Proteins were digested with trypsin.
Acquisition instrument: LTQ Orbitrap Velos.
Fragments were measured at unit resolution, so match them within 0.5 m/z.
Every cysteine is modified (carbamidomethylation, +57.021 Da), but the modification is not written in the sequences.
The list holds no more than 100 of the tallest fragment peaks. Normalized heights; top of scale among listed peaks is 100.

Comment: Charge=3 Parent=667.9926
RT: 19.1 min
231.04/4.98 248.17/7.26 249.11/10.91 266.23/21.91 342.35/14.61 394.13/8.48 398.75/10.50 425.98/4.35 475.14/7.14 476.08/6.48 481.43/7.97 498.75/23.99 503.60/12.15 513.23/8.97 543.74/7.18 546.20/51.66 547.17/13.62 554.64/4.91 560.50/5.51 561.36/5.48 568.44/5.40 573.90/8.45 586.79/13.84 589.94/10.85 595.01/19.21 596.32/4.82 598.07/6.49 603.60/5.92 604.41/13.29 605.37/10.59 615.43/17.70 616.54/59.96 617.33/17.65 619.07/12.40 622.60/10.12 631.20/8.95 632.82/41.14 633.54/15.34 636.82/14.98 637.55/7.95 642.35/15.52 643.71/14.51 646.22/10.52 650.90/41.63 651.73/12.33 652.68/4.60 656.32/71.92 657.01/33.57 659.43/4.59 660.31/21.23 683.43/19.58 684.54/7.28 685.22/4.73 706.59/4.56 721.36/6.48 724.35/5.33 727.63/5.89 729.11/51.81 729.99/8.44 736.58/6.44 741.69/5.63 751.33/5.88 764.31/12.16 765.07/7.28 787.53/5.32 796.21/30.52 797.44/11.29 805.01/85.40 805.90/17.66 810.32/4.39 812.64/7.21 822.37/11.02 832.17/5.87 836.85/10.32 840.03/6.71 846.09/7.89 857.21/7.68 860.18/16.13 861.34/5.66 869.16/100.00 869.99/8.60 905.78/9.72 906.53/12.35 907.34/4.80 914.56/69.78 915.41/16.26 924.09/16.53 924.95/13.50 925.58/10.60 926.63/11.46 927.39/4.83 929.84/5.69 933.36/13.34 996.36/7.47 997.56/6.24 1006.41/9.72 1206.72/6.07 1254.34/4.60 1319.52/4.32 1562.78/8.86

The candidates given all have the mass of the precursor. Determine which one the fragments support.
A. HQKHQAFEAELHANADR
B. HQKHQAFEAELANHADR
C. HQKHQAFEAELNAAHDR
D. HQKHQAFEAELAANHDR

A, that is, HQKHQAFEAELHANADR. Matched b and y ions by option: 28 for A, 24 for B, 24 for C and 24 for D.

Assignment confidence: high
Annotation: 248.17 b2-H2O, 249.11 b2-NH3, 266.23 b2 or b4++, 342.35 y6++, 394.13 b3, 398.75 y7++, 475.14 y4, 498.75 y9++, 513.23 b4-H2O, 546.20 y5, 547.17 y5 iso1, 595.01 b10-H2O++, 622.60 y16+++, 636.82 y11++, 642.35 b5-NH3, 659.43 b5, 660.31 b11++, 683.43 y6, 684.54 y6 iso1, 729.11 b12++, 736.58 y13++, 764.31 b13++, 796.21 y7, 805.01 y14++, 857.21 b15++, 869.16 y15++, 914.56 b16++, 924.09 y16-H2O++, 925.58 y8, 933.36 y16++, 996.36 y9, 1006.41 b8, 1206.72 b10, 1319.52 b11